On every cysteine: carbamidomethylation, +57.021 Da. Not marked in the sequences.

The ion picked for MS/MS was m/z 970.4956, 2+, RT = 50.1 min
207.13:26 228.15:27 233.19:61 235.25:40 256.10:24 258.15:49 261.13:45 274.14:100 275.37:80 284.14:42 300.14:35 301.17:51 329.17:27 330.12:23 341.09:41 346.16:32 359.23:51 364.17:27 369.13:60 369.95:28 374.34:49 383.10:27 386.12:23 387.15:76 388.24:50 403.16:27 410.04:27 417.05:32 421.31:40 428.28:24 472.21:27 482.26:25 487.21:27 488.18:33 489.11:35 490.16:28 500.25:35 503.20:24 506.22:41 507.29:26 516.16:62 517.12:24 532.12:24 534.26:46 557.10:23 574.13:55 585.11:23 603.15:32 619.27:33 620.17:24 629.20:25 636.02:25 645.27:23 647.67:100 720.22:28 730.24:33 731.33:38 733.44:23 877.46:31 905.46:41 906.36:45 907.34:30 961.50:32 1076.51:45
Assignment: IFSEGLPATM[Oxidation]FGVADIQK - near certain
Modified residues: oxidation on M10; Formula: C88H138N20O27S; Monoisotopic mass: 1938.9761 Da; Precursor mass error: +0.3 ppm; Matched intensity: 18%; Protein: Uncharacterized protein YurT (yurT, O32161); Location: 70-87; Species: Bacillus subtilis; Measured neutral mass: 1938.977 Da
Peak assignments: 503.20 [y4], 574.13 [y5], 730.24 [y7], 877.46 [y8], 261.13 [b2], 534.26 [b5], 516.16 [b5-H2O], 629.20 [b6-H2O], 233.19 [a2], 961.50 [parent-H2O^2+], 517.12 [b5-H2O isotope]

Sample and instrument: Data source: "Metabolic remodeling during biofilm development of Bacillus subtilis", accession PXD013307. Organism: Bacillus subtilis subsp. subtilis NCIB 3610 = ATCC 6051 = DSM 10. Cell pellets lysed in 6 M guanidine HCl with heating, methanol precipitation, reduction/alkylation (TCEP/CAA) in urea, overnight trypsin digestion, Strata-X desalting; peptides analysed by nanoLC-MS/MS on Orbitrap instruments. Cleaved with trypsin. Fragmentation method: HCD. The fragment scans are low resolution (about ±0.5 m/z).